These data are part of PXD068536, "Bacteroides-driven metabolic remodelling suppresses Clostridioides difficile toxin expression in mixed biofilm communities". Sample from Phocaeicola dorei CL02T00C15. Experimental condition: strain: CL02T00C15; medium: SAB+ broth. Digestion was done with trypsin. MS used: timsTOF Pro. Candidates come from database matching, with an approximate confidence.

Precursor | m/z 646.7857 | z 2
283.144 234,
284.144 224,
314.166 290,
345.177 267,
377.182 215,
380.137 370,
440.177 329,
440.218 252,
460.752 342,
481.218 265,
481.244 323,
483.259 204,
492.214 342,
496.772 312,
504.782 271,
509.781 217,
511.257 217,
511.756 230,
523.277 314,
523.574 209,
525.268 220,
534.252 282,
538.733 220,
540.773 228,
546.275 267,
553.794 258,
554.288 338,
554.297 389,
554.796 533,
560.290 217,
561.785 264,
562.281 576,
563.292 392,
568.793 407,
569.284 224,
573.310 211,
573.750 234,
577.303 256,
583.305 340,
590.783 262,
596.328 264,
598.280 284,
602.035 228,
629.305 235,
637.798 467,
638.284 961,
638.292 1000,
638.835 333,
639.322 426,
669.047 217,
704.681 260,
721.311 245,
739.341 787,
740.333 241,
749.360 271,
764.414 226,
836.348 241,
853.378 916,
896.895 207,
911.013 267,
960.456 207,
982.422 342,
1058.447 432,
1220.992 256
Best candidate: FYENGEYTNR (probable)
PTMs: none
Monoisotopic mass: 1291.5469 Da
Mass error: +7.7 ppm
Cleavages seen: 3 of 9
Residues the ladder does not order: F1-Y2, G5-R10
Peak identities: y6 739.341, y7 853.378, y8 982.422, b3 440.177, y7-NH3 836.348, a2 283.144